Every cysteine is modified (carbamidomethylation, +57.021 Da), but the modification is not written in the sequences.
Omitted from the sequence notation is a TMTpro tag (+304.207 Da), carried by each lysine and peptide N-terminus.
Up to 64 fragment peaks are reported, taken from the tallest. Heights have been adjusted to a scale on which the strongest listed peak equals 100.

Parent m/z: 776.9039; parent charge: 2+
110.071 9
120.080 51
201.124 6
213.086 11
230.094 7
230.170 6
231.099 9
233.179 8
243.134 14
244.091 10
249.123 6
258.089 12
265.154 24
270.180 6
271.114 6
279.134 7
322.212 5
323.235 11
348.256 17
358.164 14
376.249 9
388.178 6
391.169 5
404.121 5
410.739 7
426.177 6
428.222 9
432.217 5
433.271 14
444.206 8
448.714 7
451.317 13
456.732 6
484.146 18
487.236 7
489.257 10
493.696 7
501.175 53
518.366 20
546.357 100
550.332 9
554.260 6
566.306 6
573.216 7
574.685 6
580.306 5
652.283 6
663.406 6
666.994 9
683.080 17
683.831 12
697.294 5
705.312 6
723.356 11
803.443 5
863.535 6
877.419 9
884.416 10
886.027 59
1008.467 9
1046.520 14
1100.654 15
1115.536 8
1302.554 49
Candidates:
1. AGLPCQDLEFV, 99%
Elemental formula: C63[13C]7H110N14[15N]2O21S
Calculated monoisotopic mass: 1551.7928 Da
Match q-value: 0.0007
Protein: Succinate dehydrogenase [ubiquinone] flavoprotein subunit, mitochondrial (SDHA, P31040)
Neutral mass: 1551.793 Da
Termini: one end was not made by the enzyme
Peak assignments:
110.071 9 ?
120.080 51 immonium F
201.124 6 ?
213.086 11 ?
230.094 7 ?
230.170 6 ?
231.099 9 ?
233.179 8 ?
243.134 14 ?
244.091 10 ?
249.123 6 ?
258.089 12 ?
265.154 24 y2
270.180 6 ?
271.114 6 ?
279.134 7 ?
322.212 5 ?
323.235 11 ?
348.256 17 a1
358.164 14 ?
376.249 9 b1
388.178 6 ?
391.169 5 ?
404.121 5 internal CQD
410.739 7 ?
426.177 6 ?
428.222 9 ?
432.217 5 ?
433.271 14 b2
444.206 8 ?
448.714 7 ?
451.317 13 ?
456.732 6 ?
484.146 18 ?
487.236 7 ?
489.257 10 ?
493.696 7 ?
501.175 53 internal PCQD
518.366 20 a3
546.357 100 b3
550.332 9 ?
554.260 6 ?
566.306 6 ?
573.216 7 ?
574.685 6 ?
580.306 5 ?
652.283 6 ?
663.406 6 ?
666.994 9 ?
683.080 17 ?
683.831 12 ?
697.294 5 ?
705.312 6 ?
723.356 11 ?
803.443 5 b5
863.535 6 ?
877.419 9 ?
884.416 10 ?
886.027 59 ?
1008.467 9 ?
1046.520 14 b7
1100.654 15 ?
1115.536 8 ?
1302.554 49 ?

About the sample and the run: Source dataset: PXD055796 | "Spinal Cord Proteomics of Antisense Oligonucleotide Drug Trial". Material from Homo sapiens was analysed. Recorded for this sample: run type: fraction series; material: spinal cord tissue; extract: high-pH reversed-phase peptide fraction; fraction: 62. enzyme=trypsin. The fragmentation method was HCD, and the measurements were made on Orbitrap Astral.